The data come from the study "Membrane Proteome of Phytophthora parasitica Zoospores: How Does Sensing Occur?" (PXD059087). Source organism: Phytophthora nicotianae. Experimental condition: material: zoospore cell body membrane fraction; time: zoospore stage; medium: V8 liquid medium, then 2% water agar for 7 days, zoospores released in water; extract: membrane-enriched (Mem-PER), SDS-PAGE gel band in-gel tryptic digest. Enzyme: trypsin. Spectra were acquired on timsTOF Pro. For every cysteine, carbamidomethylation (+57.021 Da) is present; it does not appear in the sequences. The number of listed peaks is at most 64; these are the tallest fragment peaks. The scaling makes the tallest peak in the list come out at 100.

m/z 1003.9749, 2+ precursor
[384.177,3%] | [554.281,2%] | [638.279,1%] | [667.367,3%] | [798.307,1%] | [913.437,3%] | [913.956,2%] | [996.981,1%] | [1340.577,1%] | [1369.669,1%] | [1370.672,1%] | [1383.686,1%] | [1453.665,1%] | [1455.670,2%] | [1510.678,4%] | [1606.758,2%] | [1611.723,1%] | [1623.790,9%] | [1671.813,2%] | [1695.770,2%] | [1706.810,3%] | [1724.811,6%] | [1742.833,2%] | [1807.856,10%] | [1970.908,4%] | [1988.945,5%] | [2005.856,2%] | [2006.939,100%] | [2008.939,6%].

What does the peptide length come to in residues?
Residues: 18.

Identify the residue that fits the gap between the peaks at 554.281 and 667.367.
The match is leucine or isoleucine (L/I): gap 113.086, residue mass 113.084.

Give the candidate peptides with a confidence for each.
YTASQSCADDKLLGITTY, 0.99

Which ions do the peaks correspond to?
2006.939 (precursor), 1807.856 (b17-18), 1623.790 (b15), 1724.811 (b16), 1510.678 (b14), 1706.810 (b16-18), 667.367 (y6), 384.177 (y3), 913.437 (b17^2), 1742.833 (y16), 554.281 (y5), 1606.758 (b15-17), 1671.813 (y15), 1453.665 (b13), 1370.672 (y12 iso1), 1340.577 (b12), 1369.669 (y12), 798.307 (b7), 638.279 (b6)